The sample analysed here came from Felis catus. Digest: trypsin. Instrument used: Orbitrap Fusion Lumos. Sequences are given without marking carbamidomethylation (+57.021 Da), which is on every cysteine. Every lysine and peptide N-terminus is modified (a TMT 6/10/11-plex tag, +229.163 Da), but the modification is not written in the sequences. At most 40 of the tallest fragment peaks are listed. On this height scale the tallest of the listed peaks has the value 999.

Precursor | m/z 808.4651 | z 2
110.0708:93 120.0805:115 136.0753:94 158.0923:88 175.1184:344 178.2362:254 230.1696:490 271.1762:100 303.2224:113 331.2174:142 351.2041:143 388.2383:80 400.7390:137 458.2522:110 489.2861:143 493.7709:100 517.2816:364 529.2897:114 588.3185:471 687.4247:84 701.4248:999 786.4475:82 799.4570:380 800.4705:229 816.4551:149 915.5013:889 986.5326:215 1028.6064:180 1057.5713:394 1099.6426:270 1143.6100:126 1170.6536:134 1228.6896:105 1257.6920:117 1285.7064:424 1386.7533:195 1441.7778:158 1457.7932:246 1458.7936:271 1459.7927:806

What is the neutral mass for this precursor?
The m/z less the proton mass (1.00728), all multiplied by 2, is 1614.916 Da.

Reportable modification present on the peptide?
Nope.

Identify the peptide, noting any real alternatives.
TGEAIVDAALSALR
Assignment confidence: 99%

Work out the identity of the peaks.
{"y1-17": 158.0923, "y1": 175.1184, "whole tag": 230.1696, "y2-17": 271.1762, "a1": 303.2224, "b1": 331.2174, "b2": 388.2383, "a3": 489.2861, "b3": 517.2816, "b4": 588.3185, "y7": 701.4248, "precursor-18^2+": 799.4570, "b6": 800.4705, "y8": 816.4551, "b7": 915.5013, "b8": 986.5326, "y10": 1028.6064, "b9": 1057.5713, "y11": 1099.6426, "b10": 1170.6536, "y12": 1228.6896, "b11": 1257.6920, "y13": 1285.7064}

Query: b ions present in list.
b1, b2, b3, b4, b6, b7, b8, b9, b10 and b11.